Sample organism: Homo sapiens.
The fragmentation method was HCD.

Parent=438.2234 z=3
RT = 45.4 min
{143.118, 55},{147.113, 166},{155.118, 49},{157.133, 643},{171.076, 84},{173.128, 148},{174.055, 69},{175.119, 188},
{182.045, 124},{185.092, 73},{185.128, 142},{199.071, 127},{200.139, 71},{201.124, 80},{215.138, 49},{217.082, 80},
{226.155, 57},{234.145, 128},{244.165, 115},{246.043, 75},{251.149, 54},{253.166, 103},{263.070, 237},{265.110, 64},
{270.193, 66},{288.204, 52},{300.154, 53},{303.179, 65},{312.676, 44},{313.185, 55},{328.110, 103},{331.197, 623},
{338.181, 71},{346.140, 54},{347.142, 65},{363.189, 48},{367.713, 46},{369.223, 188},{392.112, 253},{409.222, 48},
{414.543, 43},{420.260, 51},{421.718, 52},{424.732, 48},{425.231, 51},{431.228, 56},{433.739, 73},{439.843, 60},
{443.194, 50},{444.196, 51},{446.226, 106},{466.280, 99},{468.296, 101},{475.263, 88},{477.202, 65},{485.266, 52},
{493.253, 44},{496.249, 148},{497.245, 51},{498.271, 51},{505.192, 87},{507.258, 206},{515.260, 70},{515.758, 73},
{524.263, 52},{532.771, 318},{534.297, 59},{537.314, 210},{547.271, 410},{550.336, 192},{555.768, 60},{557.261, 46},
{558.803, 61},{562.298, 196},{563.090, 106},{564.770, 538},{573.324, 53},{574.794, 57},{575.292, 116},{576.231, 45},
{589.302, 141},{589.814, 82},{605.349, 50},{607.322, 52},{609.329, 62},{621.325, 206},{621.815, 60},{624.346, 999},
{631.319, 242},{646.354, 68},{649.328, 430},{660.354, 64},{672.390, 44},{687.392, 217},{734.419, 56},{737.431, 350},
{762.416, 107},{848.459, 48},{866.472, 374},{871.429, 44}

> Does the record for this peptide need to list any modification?
Yes. To be listed: oxidation on M4.

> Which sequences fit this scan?
1. ALDM(+15.99)EISAYRK	0.99

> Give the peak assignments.
y1 147.113; a2 157.133; b2 185.128; b3 300.154; y5++ 312.676; y6++ 369.223; internal DM(+15.99)E 392.112; y10+++ 414.543; y7-H2O++ 424.732; y7-NH3++ 425.231; y7++ 433.739; y3 466.280; internal M(+15.99)EIS 477.202; internal LDM(+15.99)E 505.192; y8++ 507.258; y9-CH4SO++ 532.771; y4 537.314; y9-H2O++ 555.768; y9++ 564.770; b5 576.231; y5-NH3 607.322; y5 624.346; y6 737.431; y7-H2O 848.459; y7 866.472